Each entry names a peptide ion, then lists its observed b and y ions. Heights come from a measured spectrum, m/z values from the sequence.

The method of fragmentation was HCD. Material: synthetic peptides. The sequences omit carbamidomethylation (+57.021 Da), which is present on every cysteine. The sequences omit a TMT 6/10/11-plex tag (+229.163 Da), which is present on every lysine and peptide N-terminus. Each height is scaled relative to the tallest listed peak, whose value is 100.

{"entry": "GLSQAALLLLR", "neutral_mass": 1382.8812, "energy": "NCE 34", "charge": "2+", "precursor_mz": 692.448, "mz": [175.119, 400.276, 287.192, 757.441, 870.525, 984.620, 983.609, 487.308, 492.814, 401.287, 615.366, 1096.693, 686.403, 288.203, 1097.704, 769.529, 698.492, 514.371, 549.356, 1209.777, 627.455, 897.588, 385.268], "intensity": [100, 37, 28, 28, 28, 23, 21, 14, 14, 13, 13, 13, 12, 11, 10, 8, 7, 6, 6, 6, 5, 5, 2], "assignment": ["y(1)", "b(2)", "b(1)", "b(6)", "b(7)", "y(9)", "b(8)", "b(3)", "y(9)²⁺", "y(3)", "b(4)", "b(9)", "b(5)", "y(2)", "y(10)", "y(7)", "y(6)", "y(4)", "y(10)²⁺", "b(10)", "y(5)", "y(8)", "y(7)²⁺"]}

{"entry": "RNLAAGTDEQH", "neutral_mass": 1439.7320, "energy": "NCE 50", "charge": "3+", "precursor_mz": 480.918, "mz": [156.077, 250.661, 514.788, 342.721, 193.639, 406.751, 307.203, 378.240, 386.271, 457.274, 500.314, 613.398, 684.435, 1028.569, 755.473, 812.494], "intensity": [100, 23, 15, 13, 11, 10, 9, 9, 7, 5, 5, 4, 4, 3, 2, 2], "assignment": ["y(1)", "b(2)²⁺", "b(8)²⁺", "b(4)²⁺", "b(1)²⁺", "b(6)²⁺", "b(3)²⁺", "b(5)²⁺", "b(1)", "b(7)²⁺", "b(2)", "b(3)", "b(4)", "b(8)", "b(5)", "b(6)"]}

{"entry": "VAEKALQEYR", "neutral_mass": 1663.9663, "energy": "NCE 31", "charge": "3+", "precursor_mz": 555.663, "mz": [664.403, 338.182, 175.119, 599.882, 535.852, 479.310, 668.875, 745.935, 329.239, 443.792, 568.835, 529.318, 400.276, 595.283, 633.356, 708.367, 779.405], "intensity": [100, 98, 36, 27, 25, 17, 14, 12, 9, 9, 8, 5, 3, 3, 3, 2, 2], "assignment": ["b(8)²⁺", "y(2)", "y(1)", "b(7)²⁺", "b(6)²⁺", "b(5)²⁺", "y(9)²⁺", "b(9)²⁺", "b(1)", "b(4)²⁺", "y(7)²⁺", "b(3)", "b(2)", "y(4)", "y(8)²⁺", "y(5)", "y(6)"]}

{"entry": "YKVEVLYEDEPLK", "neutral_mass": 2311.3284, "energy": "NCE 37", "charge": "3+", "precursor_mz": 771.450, "mz": [489.805, 586.413, 539.339, 376.276, 595.881, 799.448, 715.455, 830.482, 677.413, 489.360, 959.525, 978.602, 1077.671, 1122.588, 863.969, 741.934, 293.710, 375.749, 1190.755, 1235.672, 425.284, 393.234, 1334.740, 1597.888], "intensity": [100, 92, 75, 69, 64, 45, 23, 21, 18, 17, 16, 16, 16, 15, 14, 13, 10, 9, 9, 8, 7, 5, 3, 3], "assignment": ["b(4)²⁺", "y(3)", "b(5)²⁺", "y(1)", "b(6)²⁺", "b(9)²⁺", "y(4)", "y(5)", "b(7)²⁺", "y(2)", "y(6)", "b(4)", "b(5)", "y(7)", "b(10)²⁺", "b(8)²⁺", "y(3)²⁺", "b(2)²⁺", "b(6)", "y(8)", "b(3)²⁺", "b(1)", "y(9)", "b(9)"]}

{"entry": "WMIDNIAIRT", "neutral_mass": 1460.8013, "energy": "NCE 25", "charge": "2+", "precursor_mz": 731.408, "mz": [687.415, 775.401, 671.879, 416.250, 1046.566, 547.290, 802.442, 889.444, 1073.565, 660.374, 915.526, 276.167], "intensity": [100, 88, 66, 21, 18, 17, 13, 11, 11, 10, 10, 9], "assignment": ["y(6)", "b(4)", "b(9)²⁺", "b(1)", "y(9)", "b(2)", "y(7)", "b(5)", "b(7)", "b(3)", "y(8)", "y(2)"]}